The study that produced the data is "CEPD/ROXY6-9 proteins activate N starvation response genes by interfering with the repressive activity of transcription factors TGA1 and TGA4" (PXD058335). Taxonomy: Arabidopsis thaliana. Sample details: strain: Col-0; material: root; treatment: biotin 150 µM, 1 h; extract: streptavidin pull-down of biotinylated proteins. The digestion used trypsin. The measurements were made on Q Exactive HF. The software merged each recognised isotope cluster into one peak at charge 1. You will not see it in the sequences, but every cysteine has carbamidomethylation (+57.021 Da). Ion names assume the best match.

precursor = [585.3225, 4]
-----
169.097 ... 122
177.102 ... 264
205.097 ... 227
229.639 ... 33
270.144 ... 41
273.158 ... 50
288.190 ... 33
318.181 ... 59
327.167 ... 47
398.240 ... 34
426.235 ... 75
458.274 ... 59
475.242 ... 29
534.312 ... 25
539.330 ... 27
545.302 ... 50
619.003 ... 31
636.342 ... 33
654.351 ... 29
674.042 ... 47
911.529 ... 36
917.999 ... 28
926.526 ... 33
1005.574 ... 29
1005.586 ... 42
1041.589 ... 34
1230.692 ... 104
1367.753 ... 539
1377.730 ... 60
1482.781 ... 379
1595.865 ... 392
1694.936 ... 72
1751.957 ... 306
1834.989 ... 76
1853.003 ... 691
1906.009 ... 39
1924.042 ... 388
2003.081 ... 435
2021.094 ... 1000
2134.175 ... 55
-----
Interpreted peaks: y4 at 458.274, y4^2 at 229.639, y5 at 545.302, y5^2 at 273.158, y9 at 911.529, y11 at 1230.692, y12 at 1367.753, y13 at 1482.781, y14 at 1595.865, y15 at 1694.936, y16 at 1751.957, y17 at 1853.003, y18 at 1924.042, y19 at 2021.094, y20 at 2134.175, b2 at 205.097, b3 at 318.181, y17-H2O at 1834.989, y17-H2O^2 at 917.999, y19-H2O at 2003.081, a2 at 177.102, int PA at 169.097, int PAT at 270.144, int PATG at 327.167, int PATGV at 426.235
Candidate: GFLPATGVLN(deam)HYRPVAVSPSVR
Confidence: 98%
Chemical formula: C107H168N30O29
Calculated mass: 2337.2593 Da
Explained intensity: 91%
Bond coverage: 13 of 21
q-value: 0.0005
Order taken from the database: G1-F2, Y12-R13, P14-V17, P19-R22